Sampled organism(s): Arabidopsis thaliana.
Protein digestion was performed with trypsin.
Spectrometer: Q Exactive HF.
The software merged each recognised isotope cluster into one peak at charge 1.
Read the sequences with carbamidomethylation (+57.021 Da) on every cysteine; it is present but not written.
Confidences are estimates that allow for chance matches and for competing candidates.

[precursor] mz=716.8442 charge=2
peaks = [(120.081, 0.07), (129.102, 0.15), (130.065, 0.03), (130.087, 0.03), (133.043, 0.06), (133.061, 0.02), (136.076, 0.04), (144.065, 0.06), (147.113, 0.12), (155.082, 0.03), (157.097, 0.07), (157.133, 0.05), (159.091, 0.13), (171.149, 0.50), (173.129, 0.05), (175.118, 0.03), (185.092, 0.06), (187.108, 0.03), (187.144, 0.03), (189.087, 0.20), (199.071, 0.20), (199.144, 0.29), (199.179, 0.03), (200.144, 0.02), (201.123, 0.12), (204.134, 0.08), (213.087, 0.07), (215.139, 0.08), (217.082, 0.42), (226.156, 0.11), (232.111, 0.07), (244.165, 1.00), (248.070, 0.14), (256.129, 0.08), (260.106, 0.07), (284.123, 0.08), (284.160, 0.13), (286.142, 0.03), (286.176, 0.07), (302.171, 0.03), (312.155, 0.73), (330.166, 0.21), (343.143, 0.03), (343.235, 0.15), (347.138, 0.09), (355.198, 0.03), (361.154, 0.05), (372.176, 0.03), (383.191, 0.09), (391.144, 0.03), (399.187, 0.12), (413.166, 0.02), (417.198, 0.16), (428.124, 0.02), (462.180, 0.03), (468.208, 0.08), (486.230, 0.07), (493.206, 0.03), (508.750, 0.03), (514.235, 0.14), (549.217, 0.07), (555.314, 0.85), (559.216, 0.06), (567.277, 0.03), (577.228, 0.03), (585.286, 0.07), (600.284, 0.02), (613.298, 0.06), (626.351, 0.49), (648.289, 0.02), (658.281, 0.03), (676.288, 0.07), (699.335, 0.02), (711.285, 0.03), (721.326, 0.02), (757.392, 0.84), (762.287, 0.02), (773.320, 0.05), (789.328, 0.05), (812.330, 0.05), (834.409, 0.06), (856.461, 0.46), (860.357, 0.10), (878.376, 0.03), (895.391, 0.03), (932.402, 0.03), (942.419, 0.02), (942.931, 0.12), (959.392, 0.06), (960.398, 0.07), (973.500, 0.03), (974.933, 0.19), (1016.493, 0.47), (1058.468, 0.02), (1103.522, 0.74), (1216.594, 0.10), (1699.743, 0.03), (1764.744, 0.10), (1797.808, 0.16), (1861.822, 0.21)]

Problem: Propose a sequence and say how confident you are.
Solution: DTLSCVMAPDVPK, 0.99

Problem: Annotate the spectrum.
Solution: y1-H2O = 129.102; y1-NH3 = 130.087; C(cam) immonium = 133.043; y1 = 147.113; internal LS-CO = 173.129; internal PD-CO = 185.092; internal TL-CO = 187.144; a2 = 189.087; b2-H2O = 199.071; internal LS = 201.123; internal PD = 213.087; internal TL = 215.139; b2 = 217.082; y2-H2O = 226.156; internal CV-CO = 232.111; y2 = 244.165; internal SC = 248.070; internal CV = 260.106; internal APD = 284.123; a3 = 302.171; b3-H2O = 312.155; b3 = 330.166; internal LSC-H2O = 343.143; y3 = 343.235; internal SCV = 347.138; internal LSC = 361.154; internal APDV = 383.191; internal CVM = 391.144; b4-H2O = 399.187; b4 = 417.198; internal CVMA = 462.180; y9²⁺ = 508.750; y5 = 555.314; b5-H2O = 559.216; b5 = 577.228; y6 = 626.351; b6-H2O = 658.281; y7 = 757.392; b7-H2O = 789.328; y8 = 856.461; b8-H2O = 860.357; b8 = 878.376; y9 = 1016.493; y10 = 1103.522

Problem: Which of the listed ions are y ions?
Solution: y1, y2, y3, y5, y6, y7, y8, y9 and y10.

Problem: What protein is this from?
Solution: Probable 2-oxoacid dependent dioxygenase (GSL-OH, Q9SKK4), residues 147 to 159; it is shared, with other genes numbering 2.